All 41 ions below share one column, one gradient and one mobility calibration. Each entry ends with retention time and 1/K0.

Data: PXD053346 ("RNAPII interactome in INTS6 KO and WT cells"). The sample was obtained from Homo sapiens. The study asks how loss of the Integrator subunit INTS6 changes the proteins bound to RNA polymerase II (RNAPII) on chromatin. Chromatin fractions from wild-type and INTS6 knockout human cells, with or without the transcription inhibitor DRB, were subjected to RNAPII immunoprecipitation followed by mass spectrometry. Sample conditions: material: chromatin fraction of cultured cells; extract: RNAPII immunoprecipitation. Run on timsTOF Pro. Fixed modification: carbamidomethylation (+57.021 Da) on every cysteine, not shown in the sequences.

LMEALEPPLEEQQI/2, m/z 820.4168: 37.1 min, 1/K0 1.041
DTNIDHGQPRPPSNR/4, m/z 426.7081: 8.3 min, 1/K0 0.762
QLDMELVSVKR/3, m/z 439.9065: 22.9 min, 1/K0 0.749
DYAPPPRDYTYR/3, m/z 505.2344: 15.2 min, 1/K0 0.749
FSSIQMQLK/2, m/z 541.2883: 23.1 min, 1/K0 0.847
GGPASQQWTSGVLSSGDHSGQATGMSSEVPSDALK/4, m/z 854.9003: 27.4 min, 1/K0 1.050
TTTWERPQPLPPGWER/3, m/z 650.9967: 24.3 min, 1/K0 0.937
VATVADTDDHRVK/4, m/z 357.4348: 7.2 min, 1/K0 0.681
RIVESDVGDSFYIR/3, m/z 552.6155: 24.1 min, 1/K0 0.818
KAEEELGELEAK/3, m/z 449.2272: 15.2 min, 1/K0 0.722
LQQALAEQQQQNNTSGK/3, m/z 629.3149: 10.6 min, 1/K0 0.817
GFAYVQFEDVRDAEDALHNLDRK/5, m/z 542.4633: 33.7 min, 1/K0 0.791
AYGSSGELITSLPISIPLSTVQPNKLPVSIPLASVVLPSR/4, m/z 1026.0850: 42.8 min, 1/K0 1.229
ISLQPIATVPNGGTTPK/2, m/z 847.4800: 26.5 min, 1/K0 1.072
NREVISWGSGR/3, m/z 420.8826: 16.1 min, 1/K0 0.747
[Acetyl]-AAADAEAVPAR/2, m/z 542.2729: 16.2 min, 1/K0 0.870
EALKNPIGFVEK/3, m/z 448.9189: 23.3 min, 1/K0 0.793
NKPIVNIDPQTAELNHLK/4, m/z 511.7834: 22.7 min, 1/K0 0.806
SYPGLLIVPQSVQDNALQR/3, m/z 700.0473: 35.6 min, 1/K0 0.891
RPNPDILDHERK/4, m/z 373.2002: 9.7 min, 1/K0 0.672
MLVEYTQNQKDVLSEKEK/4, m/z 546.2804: 17.4 min, 1/K0 0.819
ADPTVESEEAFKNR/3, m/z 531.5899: 15.3 min, 1/K0 0.810
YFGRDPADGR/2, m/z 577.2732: 10.9 min, 1/K0 0.851
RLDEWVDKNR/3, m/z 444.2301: 13.8 min, 1/K0 0.737
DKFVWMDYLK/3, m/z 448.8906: 35.6 min, 1/K0 0.768
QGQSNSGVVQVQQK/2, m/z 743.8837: 9.5 min, 1/K0 0.957
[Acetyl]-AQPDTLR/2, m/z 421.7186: 15.4 min, 1/K0 0.773
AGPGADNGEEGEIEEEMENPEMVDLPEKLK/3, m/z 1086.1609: 33.3 min, 1/K0 1.092
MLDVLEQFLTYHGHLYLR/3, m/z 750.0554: 42.6 min, 1/K0 0.927
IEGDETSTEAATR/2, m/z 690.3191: 8.9 min, 1/K0 0.919
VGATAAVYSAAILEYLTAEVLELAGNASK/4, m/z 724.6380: 43.1 min, 1/K0 0.993
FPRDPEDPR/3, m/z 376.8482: 11.4 min, 1/K0 0.701
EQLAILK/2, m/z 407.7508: 21.3 min, 1/K0 0.801
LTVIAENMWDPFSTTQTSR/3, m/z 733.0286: 40.8 min, 1/K0 0.931
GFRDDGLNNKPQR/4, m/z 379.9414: 9.0 min, 1/K0 0.707
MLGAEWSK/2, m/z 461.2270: 19.5 min, 1/K0 0.791
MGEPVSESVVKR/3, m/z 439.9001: 13.3 min, 1/K0 0.755
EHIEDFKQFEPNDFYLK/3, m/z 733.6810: 29.5 min, 1/K0 0.890
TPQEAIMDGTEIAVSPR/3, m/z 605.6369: 28.1 min, 1/K0 0.851
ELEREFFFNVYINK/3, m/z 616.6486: 34.9 min, 1/K0 0.838
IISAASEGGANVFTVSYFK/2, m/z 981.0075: 34.4 min, 1/K0 1.148